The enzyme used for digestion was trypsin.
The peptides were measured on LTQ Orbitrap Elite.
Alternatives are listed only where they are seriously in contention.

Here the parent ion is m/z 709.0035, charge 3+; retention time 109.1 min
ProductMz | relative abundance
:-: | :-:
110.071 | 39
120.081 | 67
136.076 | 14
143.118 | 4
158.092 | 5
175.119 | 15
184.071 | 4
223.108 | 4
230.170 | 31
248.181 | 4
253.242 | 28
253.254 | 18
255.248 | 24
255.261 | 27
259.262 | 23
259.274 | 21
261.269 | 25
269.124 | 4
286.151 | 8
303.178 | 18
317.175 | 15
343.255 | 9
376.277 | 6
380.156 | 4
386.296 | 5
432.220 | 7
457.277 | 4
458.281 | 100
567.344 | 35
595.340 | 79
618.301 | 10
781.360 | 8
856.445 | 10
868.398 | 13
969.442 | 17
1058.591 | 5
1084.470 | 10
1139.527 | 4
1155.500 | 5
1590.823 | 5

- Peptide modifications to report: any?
  Yes, this peptide carries a TMT 6/10/11-plex tag on the N-terminus.

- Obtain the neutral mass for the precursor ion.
  2123.989 Da, obtained as 3 × (m/z − 1.00728).

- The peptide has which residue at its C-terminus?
  Arginine [R].

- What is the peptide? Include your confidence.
  [TMT6plex]-LDHFNNADTSYWEQR 99%

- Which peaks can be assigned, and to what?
  458.281 is b2, 595.340 is b3, 120.081 is immonium F, 110.071 is immonium H, 567.344 is a3, 230.170 is tag ion, 303.178 is y2, 969.442 is y7, 175.119 is y1, 136.076 is immonium Y, 868.398 is y6, 618.301 is y4, 1084.470 is y8, 856.445 is b5, 343.255 is b1, 781.360 is y5, 286.151 is y2-NH3, 432.220 is y3, 158.092 is y1-NH3, 1155.500 is y9, 1139.527 is b8-NH3

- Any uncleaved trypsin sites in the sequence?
  No site was missed.

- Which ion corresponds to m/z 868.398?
  The ion at m/z 868.398 is y6, corresponding to the last 6 residues (SYWEQR), charge 1+.

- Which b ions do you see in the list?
  b1, b2, b3 and b5.